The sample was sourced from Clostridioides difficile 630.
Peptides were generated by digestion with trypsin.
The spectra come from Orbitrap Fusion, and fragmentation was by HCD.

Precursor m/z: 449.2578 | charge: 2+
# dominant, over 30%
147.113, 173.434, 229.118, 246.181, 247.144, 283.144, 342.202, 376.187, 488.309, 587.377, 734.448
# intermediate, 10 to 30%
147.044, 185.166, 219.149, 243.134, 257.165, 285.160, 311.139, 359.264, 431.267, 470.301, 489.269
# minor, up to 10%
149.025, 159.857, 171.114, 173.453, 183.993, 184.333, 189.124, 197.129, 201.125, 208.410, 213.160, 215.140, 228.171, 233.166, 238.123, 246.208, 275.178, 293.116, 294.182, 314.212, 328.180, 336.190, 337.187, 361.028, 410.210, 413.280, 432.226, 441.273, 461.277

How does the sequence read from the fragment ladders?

Precursor record: m/z 449.2578 | charge 2+ | neutral mass 896.501 Da.

y fragments, read from the C-terminus, starting with one water and one proton (19.018):
y1 147.113: +128.095 = K
y2 246.181: +99.068 = V
y3 359.264: +113.083 = L/I
y4 488.309: +129.045 = E
y5 587.377: +99.068 = V
y6 734.448: +147.071 = F
From the final y ion to the full peptide (MH+): 163.06 = Y

The b ladder begins at 1.007 (a proton) and is read from the N-terminus:
b2 311.139: +310.132 = tentatively F + Y, order unknown
b3 410.210: +99.071 = V

The peptide comes out as YFVEIVK, calculated mass 896.501 Da. Telling L from I takes more than these masses.

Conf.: high, 99%
Fragment ions: 147.113 y1, 185.166 internal-IV-CO, 201.125 internal-VE-CO, 213.160 internal-IV, 215.140 internal-EI-CO, 219.149 internal-FV-CO, 228.171 y2-H2O, 229.118 internal-VE, 243.134 internal-EI, 246.181 y2, 247.144 internal-FV, 283.144 a2, 311.139 b2, 342.202 internal-VEI, 359.264 y3, 376.187 internal-FVE, 410.210 b3, 441.273 internal-VEIV, 470.301 y4-H2O, 488.309 y4, 489.269 internal-FVEI, 587.377 y5, 734.448 y6